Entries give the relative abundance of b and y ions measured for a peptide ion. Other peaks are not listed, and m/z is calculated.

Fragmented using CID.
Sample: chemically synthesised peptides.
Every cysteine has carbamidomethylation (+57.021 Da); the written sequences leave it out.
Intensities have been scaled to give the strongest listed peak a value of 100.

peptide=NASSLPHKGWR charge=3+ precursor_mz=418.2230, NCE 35
{"mz": 893.510, "int": 1} y7
{"mz": 892.464, "int": 1} b9
{"mz": 780.426, "int": 1} y6
{"mz": 707.347, "int": 1} b7
{"mz": 683.374, "int": 1} y5
{"mz": 570.288, "int": 4} b6
{"mz": 569.809, "int": 5} y10^2
{"mz": 546.315, "int": 1} y4
{"mz": 539.775, "int": 1} b10^2
{"mz": 534.291, "int": 100} y9^2
{"mz": 490.775, "int": 10} y8^2
{"mz": 473.235, "int": 1} b5
{"mz": 447.259, "int": 3} y7^2
{"mz": 418.225, "int": 1} b8^2
{"mz": 418.220, "int": 1} y3
{"mz": 390.717, "int": 7} y6^2
{"mz": 361.198, "int": 1} y2
{"mz": 360.151, "int": 1} b4
{"mz": 342.190, "int": 1} y5^2
{"mz": 273.661, "int": 1} y4^2
{"mz": 273.119, "int": 1} b3
{"mz": 186.087, "int": 9} b2
{"mz": 181.103, "int": 1} y2^2
{"mz": 175.119, "int": 1} y1

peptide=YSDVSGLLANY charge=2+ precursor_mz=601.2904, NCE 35
{"mz": 1038.510, "int": 1} y10
{"mz": 1020.500, "int": 36} b10
{"mz": 951.478, "int": 2} y9
{"mz": 906.457, "int": 26} b9
{"mz": 836.451, "int": 18} y8
{"mz": 835.420, "int": 41} b8
{"mz": 737.383, "int": 36} y7
{"mz": 722.336, "int": 93} b7
{"mz": 650.351, "int": 13} y6
{"mz": 609.251, "int": 4} b6
{"mz": 552.230, "int": 28} b5
{"mz": 480.245, "int": 100} y4
{"mz": 465.198, "int": 32} b4
{"mz": 367.161, "int": 27} y3
{"mz": 366.130, "int": 6} b3
{"mz": 296.124, "int": 21} y2
{"mz": 251.103, "int": 2} b2
{"mz": 182.081, "int": 12} y1

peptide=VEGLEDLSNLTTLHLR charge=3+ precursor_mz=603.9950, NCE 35
{"mz": 1282.711, "int": 1} y11
{"mz": 1167.684, "int": 1} y10
{"mz": 1070.536, "int": 1} b10
{"mz": 1054.600, "int": 1} y9
{"mz": 967.568, "int": 1} y8
{"mz": 957.452, "int": 1} b9
{"mz": 855.955, "int": 12} y15^2
{"mz": 853.525, "int": 1} y7
{"mz": 843.409, "int": 1} b8
{"mz": 818.433, "int": 1} b15^2
{"mz": 791.433, "int": 100} y14^2
{"mz": 762.923, "int": 5} y13^2
{"mz": 761.891, "int": 1} b14^2
{"mz": 756.377, "int": 1} b7
{"mz": 740.441, "int": 2} y6
{"mz": 706.381, "int": 25} y12^2
{"mz": 643.293, "int": 1} b6
{"mz": 641.859, "int": 9} y11^2
{"mz": 639.394, "int": 1} y5
{"mz": 584.346, "int": 3} y10^2
{"mz": 538.346, "int": 1} y4
{"mz": 528.266, "int": 5} b5
{"mz": 527.804, "int": 5} y9^2
{"mz": 484.288, "int": 1} y8^2
{"mz": 427.266, "int": 1} y7^2
{"mz": 425.262, "int": 2} y3
{"mz": 399.224, "int": 2} b4
{"mz": 320.200, "int": 1} y5^2
{"mz": 288.203, "int": 1} y2
{"mz": 286.140, "int": 2} b3
{"mz": 269.677, "int": 1} y4^2
{"mz": 229.118, "int": 7} b2
{"mz": 213.135, "int": 1} y3^2
{"mz": 175.119, "int": 1} y1

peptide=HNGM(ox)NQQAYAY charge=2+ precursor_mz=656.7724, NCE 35
{"mz": 1131.464, "int": 3} b10
{"mz": 1061.436, "int": 9} y9
{"mz": 1060.427, "int": 25} b9
{"mz": 1004.414, "int": 1} y8
{"mz": 897.363, "int": 15} b8
{"mz": 857.379, "int": 1} y7
{"mz": 826.326, "int": 5} b7
{"mz": 743.336, "int": 1} y6
{"mz": 698.267, "int": 3} b6
{"mz": 615.277, "int": 3} y5
{"mz": 570.209, "int": 1} b5
{"mz": 566.235, "int": 100} b10^2
{"mz": 530.717, "int": 24} b9^2
{"mz": 487.219, "int": 2} y4
{"mz": 456.166, "int": 1} b4
{"mz": 449.185, "int": 1} b8^2
{"mz": 416.182, "int": 6} y3
{"mz": 413.667, "int": 1} b7^2
{"mz": 309.131, "int": 1} b3
{"mz": 253.118, "int": 12} y2
{"mz": 252.109, "int": 1} b2

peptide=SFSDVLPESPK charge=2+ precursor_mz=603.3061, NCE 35
{"mz": 1118.573, "int": 1} y10
{"mz": 1059.499, "int": 1} b10
{"mz": 971.504, "int": 62} y9
{"mz": 962.447, "int": 5} b9
{"mz": 884.472, "int": 12} y8
{"mz": 875.415, "int": 5} b8
{"mz": 769.445, "int": 11} y7
{"mz": 746.372, "int": 1} b7
{"mz": 670.377, "int": 60} y6
{"mz": 649.319, "int": 45} b6
{"mz": 559.790, "int": 1} y10^2
{"mz": 557.293, "int": 100} y5
{"mz": 536.235, "int": 29} b5
{"mz": 486.256, "int": 6} y9^2
{"mz": 460.240, "int": 1} y4
{"mz": 442.740, "int": 1} y8^2
{"mz": 437.167, "int": 6} b4
{"mz": 385.226, "int": 1} y7^2
{"mz": 331.198, "int": 5} y3
{"mz": 322.140, "int": 5} b3
{"mz": 279.150, "int": 1} y5^2
{"mz": 244.166, "int": 3} y2
{"mz": 235.108, "int": 13} b2

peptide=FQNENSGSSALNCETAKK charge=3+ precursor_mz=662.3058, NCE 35
{"mz": 1538.618, "int": 1} b14
{"mz": 1466.690, "int": 1} y14
{"mz": 1409.575, "int": 1} b13
{"mz": 1352.647, "int": 1} y13
{"mz": 1265.615, "int": 1} y12
{"mz": 1249.544, "int": 1} b12
{"mz": 1135.501, "int": 1} b11
{"mz": 1121.562, "int": 1} y10
{"mz": 1034.530, "int": 1} y9
{"mz": 1022.417, "int": 1} b10
{"mz": 963.493, "int": 1} y8
{"mz": 951.380, "int": 1} b9
{"mz": 919.421, "int": 2} y17^2
{"mz": 864.348, "int": 1} b8
{"mz": 855.392, "int": 100} y16^2
{"mz": 850.409, "int": 3} y7
{"mz": 798.370, "int": 11} y15^2
{"mz": 777.316, "int": 1} b7
{"mz": 736.366, "int": 1} y6
{"mz": 733.849, "int": 13} y14^2
{"mz": 720.295, "int": 1} b6
{"mz": 676.827, "int": 4} y13^2
{"mz": 633.311, "int": 5} y12^2
{"mz": 633.263, "int": 5} b5
{"mz": 604.801, "int": 2} y11^2
{"mz": 576.335, "int": 1} y5
{"mz": 519.220, "int": 2} b4
{"mz": 482.250, "int": 1} y8^2
{"mz": 447.293, "int": 1} y4
{"mz": 425.708, "int": 1} y7^2
{"mz": 390.177, "int": 1} b3
{"mz": 346.245, "int": 1} y3
{"mz": 276.134, "int": 6} b2
{"mz": 275.208, "int": 1} y2
{"mz": 224.150, "int": 1} y4^2